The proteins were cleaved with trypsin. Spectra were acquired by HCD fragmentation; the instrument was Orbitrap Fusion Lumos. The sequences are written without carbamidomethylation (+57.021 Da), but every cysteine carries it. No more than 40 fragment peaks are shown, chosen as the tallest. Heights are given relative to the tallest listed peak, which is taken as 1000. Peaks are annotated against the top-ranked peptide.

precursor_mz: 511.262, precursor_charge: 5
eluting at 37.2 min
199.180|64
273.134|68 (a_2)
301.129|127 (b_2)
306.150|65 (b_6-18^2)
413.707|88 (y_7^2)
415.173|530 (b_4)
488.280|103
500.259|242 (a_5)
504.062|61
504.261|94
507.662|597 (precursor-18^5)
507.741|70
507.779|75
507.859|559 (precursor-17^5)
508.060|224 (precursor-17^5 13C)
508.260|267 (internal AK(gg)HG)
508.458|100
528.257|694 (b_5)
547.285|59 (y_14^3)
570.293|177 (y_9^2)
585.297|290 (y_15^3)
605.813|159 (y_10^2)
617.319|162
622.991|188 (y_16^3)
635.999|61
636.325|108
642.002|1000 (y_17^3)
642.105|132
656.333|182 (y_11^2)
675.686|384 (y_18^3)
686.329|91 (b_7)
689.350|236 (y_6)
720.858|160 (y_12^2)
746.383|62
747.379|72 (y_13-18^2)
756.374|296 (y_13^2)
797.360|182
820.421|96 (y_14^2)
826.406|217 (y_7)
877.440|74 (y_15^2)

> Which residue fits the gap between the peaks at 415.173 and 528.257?
Measured gap 113.084 versus residue mass 113.084: a match to leucine or isoleucine (L/I).

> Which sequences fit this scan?
HYGGLTGLNKAETAAK(gg)HGEEQVK, 0.98

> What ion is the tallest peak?
Peak at m/z 642.002, assigned y_17^3: the last 17 residues (GLNKAETAAKHGEEQVK), charge 3+.

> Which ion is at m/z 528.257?
For m/z 528.257, the assignment is b_5: the first 5 residues (HYGGL), charge 1+.

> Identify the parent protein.
Phosphoglycerate mutase 2 (Pgam2, O70250), residues 91 to 113.

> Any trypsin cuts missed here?
missed=1; after K10.